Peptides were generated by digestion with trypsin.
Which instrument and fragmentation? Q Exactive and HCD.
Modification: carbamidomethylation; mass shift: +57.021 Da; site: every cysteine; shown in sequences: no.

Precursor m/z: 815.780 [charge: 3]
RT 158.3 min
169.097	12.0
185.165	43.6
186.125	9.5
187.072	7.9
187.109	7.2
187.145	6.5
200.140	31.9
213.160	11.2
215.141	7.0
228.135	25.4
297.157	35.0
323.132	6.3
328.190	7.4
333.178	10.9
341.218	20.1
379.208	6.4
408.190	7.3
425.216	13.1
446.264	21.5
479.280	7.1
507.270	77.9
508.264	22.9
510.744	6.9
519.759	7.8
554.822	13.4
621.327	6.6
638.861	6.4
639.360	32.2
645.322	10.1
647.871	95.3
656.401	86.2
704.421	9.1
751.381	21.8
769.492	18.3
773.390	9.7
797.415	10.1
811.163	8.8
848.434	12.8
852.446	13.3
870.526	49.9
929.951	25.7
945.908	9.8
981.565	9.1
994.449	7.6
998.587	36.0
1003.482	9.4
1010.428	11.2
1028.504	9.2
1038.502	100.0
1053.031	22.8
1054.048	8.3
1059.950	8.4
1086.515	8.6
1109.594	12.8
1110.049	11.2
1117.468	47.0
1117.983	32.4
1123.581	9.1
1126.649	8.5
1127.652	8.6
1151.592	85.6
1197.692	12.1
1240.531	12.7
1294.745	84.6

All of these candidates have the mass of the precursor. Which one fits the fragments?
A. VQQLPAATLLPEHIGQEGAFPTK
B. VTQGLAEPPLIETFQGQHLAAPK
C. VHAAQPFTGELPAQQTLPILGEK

Option C, VHAAQPFTGELPAQQTLPILGEK. Number of matched b and y ions: 2 for A, 0 for B and 18 for C.

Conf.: near certain
Ion assignments: 169.097 int(PA) | 187.072 int(GE) | 187.145 int(TL-CO) | 215.141 int(TL) | 297.157 int(AQP) | 333.178 y3 | 379.208 b4 | 425.216 int(PAQQ) | 446.264 y4 | 507.270 b5 | 510.744 b10-H2O 2+ | 519.759 b10 2+ | 554.822 y10-H2O 2+ | 638.861 y12-H2O 2+ | 639.360 y6-NH3 | 647.871 y12 2+ | 656.401 y6 | 704.421 y13 2+ | 751.381 b7 | 769.492 y7 | 852.446 b8 | 870.526 y8 | 981.565 y9-NH3 | 998.587 y9 | 1038.502 b10 | 1126.649 y10 | 1127.652 y10 isotope | 1151.592 b11 | 1197.692 y11 | 1294.745 y12